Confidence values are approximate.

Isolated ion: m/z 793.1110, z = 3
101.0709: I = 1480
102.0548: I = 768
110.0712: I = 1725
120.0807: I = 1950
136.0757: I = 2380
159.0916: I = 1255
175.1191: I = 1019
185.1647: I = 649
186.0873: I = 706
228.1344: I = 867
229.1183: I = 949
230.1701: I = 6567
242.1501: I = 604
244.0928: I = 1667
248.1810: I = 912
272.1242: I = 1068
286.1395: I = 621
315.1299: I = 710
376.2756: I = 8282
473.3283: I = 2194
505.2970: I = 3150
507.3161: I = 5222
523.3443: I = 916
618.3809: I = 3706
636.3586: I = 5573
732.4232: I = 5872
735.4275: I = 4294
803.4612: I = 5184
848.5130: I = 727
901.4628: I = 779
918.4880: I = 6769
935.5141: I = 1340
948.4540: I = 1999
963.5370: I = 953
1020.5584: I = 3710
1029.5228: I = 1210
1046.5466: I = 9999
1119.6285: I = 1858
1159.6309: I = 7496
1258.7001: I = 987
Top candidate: [TMT6plex]-FQINADQLVVGDLVEMK[TMT6plex] [confident, 99%]
Formula: C101[13C]8H179N23[15N]2O31S
Calculated mass: 2376.3129 Da
Explained intensity: 87%
Cleavages seen: 15 of 16
Protein match: Potassium-transporting ATPase alpha chain 1 (ATP4A, P20648)
Location: 189-205
Protein's organism: Homo sapiens
Observed mass: 2376.311 Da
Residues whose order the peaks leave open: F1-Q2
Assignments: 1046.5466 b7; 376.2756 y1; 1159.6309 b8; 918.4880 b6; 230.1701 intact tag; 732.4232 b4; 636.3586 y3; 507.3161 y2; 803.4612 b5; 735.4275 y4; 1020.5584 y7; 618.3809 b3; 505.2970 b2; 120.0807 immonium F; 1119.6285 y8; 244.0928 internal DQ; 101.0709 immonium Q; 1029.5228 b7-NH3; 272.1242 internal VGD; 1258.7001 b9; 963.5370 y6; 229.1183 internal DL; 228.1344 internal IN; 901.4628 b6-NH3; 102.0548 immonium E; 848.5130 y5; 315.1299 internal ADQ; 186.0873 internal NA; 286.1395 internal GDL; 242.1501 internal QI

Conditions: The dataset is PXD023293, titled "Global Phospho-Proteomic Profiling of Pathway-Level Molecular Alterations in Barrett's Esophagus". The sample was taken from Homo sapiens. Sample conditions: material: esophageal biopsy; multiplexed: Barrett's esophagus, paired adjacent normal and non-Barrett's control biopsies. Digest: trypsin. Data were collected on Q Exactive HF-X. Fragment m/z values are singly charged equivalents where a charge could be assigned, and as recorded otherwise.